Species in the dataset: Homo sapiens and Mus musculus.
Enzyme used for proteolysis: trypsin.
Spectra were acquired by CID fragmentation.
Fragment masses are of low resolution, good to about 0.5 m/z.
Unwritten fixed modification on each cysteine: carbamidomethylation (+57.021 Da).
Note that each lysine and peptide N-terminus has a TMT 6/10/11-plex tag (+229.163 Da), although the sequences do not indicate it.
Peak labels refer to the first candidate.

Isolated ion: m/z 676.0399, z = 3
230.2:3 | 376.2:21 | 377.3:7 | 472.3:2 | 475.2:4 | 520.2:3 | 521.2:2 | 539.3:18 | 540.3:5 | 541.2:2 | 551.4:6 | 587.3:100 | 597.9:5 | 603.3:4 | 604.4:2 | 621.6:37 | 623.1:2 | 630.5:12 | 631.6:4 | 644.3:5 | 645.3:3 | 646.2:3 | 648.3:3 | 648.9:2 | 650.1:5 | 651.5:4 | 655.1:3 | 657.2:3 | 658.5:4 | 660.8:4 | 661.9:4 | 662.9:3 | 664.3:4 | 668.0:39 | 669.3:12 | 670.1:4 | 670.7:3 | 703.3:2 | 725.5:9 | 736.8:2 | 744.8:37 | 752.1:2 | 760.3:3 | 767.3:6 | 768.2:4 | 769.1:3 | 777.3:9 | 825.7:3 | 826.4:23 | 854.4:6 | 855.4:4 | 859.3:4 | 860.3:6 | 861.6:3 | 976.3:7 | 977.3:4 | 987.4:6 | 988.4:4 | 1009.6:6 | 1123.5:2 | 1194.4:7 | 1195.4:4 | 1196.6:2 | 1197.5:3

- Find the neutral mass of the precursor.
  That works out to 2025.098 Da: (m/z − 1.00728) × 3.

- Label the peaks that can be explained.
  376.2 -> y(1) +K, 539.3 -> y(2) +Y, 668.0 -> y(3) +E, 767.3 -> y(4) +V, 854.4 -> y(5) +S, 520.2 -> y(7)^2+ +NA, 760.3 -> b(5), 859.3 -> b(6) +V, 987.4 -> b(7) +Q, 587.3 -> b(9)^2+ +NA, 630.5 -> b(10)^2+ +S, 744.8 -> b(12)^2+ +VE, 621.6 -> b(10)-H2O^2+, 377.3 -> y(1) isotope, 540.3 -> y(2) isotope, 988.4 -> b(7) isotope

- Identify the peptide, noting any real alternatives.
  GQVM(+15.99)VVQNASVEYK
Certainty: 99%

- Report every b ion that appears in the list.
  b5, b6, b7, b9, b10 and b12.

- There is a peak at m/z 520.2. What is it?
  At m/z 520.2 the ion is y(7)^2+, which denotes the last 7 residues (NASVEYK), charge 2+.